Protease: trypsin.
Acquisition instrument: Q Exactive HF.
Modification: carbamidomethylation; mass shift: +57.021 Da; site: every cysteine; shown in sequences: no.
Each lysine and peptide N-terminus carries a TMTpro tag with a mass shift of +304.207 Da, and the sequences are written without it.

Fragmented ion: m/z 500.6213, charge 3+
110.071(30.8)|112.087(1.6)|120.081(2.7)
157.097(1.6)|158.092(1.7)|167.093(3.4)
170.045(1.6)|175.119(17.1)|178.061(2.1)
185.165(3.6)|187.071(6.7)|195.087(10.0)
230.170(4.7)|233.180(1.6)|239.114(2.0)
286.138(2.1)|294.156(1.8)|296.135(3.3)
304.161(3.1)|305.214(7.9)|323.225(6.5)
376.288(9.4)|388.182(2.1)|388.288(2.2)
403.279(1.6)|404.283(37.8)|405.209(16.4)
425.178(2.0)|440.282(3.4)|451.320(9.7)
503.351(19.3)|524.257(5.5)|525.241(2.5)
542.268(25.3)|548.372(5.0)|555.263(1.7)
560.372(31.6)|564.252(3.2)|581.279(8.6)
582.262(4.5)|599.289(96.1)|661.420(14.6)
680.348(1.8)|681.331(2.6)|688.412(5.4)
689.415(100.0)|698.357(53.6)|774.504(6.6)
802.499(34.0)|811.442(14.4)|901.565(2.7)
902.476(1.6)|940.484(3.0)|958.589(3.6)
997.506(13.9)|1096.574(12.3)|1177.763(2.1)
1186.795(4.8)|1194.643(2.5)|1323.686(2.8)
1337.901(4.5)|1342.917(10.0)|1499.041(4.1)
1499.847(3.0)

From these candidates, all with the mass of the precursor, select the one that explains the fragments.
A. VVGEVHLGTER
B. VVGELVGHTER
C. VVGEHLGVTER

Answer B: VVGELVGHTER. Match counts for b and y ions: 11 for A, 17 for B and 11 for C.

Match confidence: confident
Annotation: 175.119: y1, 304.161: y2, 405.209: y3, 542.268: y4, 599.289: y5, 698.357: y6, 811.442: y7, 940.484: y8, 997.506: y9, 1096.574: y10, 404.283: b1, 503.351: b2, 560.372: b3, 689.415: b4, 802.499: b5, 901.565: b6, 958.589: b7, 158.092: y1-NH3, 388.182: y3-NH3, 524.257: y4-H2O, 525.241: y4-NH3, 581.279: y5-H2O, 582.262: y5-NH3, 680.348: y6-H2O, 681.331: y6-NH3, 376.288: a1, 661.420: a4, 774.504: a5, 1499.847: prec, 157.097: int(VG), 167.093: int(GH-CO), 187.071: int(GE), 195.087: int(GH), 239.114: int(HT), 286.138: int(VGE), 294.156: int(VGH), 296.135: int(GHT), 425.178: int(GHTE), 110.071: imm H, 112.087: imm R-NH3, 305.214: whole tag